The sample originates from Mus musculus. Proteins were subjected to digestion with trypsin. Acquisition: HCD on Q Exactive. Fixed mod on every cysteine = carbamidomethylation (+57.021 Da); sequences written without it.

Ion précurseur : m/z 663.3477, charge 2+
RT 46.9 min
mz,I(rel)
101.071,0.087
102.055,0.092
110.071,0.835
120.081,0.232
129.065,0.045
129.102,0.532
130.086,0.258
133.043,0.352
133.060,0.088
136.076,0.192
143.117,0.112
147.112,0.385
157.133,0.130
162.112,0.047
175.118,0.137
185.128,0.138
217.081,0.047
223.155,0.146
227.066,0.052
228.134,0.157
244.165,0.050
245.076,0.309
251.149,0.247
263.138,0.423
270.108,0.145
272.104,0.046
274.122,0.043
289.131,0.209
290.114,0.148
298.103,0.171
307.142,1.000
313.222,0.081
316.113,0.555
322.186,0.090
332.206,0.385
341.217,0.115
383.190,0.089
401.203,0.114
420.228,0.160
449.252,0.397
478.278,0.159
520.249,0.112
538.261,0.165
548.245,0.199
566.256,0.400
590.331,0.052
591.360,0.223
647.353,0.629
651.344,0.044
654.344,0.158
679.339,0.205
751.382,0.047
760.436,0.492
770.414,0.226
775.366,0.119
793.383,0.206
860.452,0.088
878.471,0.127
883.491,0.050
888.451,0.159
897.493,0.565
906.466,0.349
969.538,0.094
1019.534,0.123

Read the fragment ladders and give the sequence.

With m/z 663.3477 and charge 2+, the precursor has a neutral mass of 1324.681 Da.

y series, read from the C-terminus, starting from water plus a proton (19.018):
y1 147.112: +128.094 = K
y2 307.142: +160.030 = C(+57.02)
y3 420.228: +113.086 = L/I
y5 590.331: +170.103 = maybe A + V, or G + L/I; order not shown
y6 647.353: +57.022 = G
y7 760.436: +113.083 = L/I
y8 897.493: +137.057 = H
Beyond the last y ion, up to the whole peptide (MH+): 428.20 = a gap (residues unknown)

The b-ion series, read from the N-terminus, with a start of 1.007 (one proton):
b2 245.076: +244.069 = maybe D + E, or M(+15.99) + P; order not shown
b3 316.113: +71.037 = A
b5 566.256: +250.143 = maybe H + L/I; order not shown
b6 679.339: +113.083 = L/I
b(n) 793.383: +114.044 = tentatively N, or G + G
b(n) 906.466: +113.083 = L/I
Between the last b ion and the whole peptide (MH+ - H2O): 401.21 = a gap (residues unknown)

b 316.113 plus y 897.493 differs from the neutral mass plus two protons by 113.09 = L/I
b 793.383 plus y 590.331 differs from the neutral mass plus two protons by 57.02 = G

These singly charged ions give only part of the sequence: <gap 244.069>ALHLGGLLCK. Read L as L or I.

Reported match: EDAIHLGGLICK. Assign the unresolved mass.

244.069 = ED (calculated 244.070)
The whole peptide comes to 1324.681 Da, against 1324.681 measured.

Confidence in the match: 0.99
Fragment assignments: 102.055 a1, 110.071 imm H, 129.102 y1-H2O, 130.086 y1-NH3, 133.043 imm C(cam), 147.112 y1, 157.133 internal AI-CO, 185.128 internal AI, 217.081 a2, 223.155 internal IH-CO, 227.066 b2-H2O, 228.134 internal LGG, 245.076 b2, 251.149 internal IH, 274.122 internal IC, 289.131 y2-H2O, 290.114 y2-NH3, 298.103 b3-H2O, 307.142 y2, 316.113 b3, 322.186 internal AIH, 341.217 internal LGGL, 420.228 y3, 449.252 y8^2, 538.261 a5, 548.245 b5-H2O, 566.256 b5, 590.331 y5, 647.353 y6, 651.344 a6, 654.344 precursor-H2O^2, 679.339 b6, 760.436 y7, 775.366 b8-H2O, 793.383 b8, 878.471 a9, 888.451 b9-H2O, 897.493 y8, 906.466 b9